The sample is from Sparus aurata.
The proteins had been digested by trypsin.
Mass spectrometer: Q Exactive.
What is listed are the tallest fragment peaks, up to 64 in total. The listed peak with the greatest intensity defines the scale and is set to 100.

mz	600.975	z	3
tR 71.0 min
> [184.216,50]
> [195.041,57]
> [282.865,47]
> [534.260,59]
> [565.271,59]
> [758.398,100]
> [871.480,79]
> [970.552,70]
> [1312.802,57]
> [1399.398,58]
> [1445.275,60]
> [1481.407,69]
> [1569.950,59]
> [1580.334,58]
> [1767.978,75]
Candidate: MQTDQQVVINC[Carbamidomethyl]PIVR (uncertain)
Marked peaks: 758.40 y6, 871.48 y7, 970.55 y8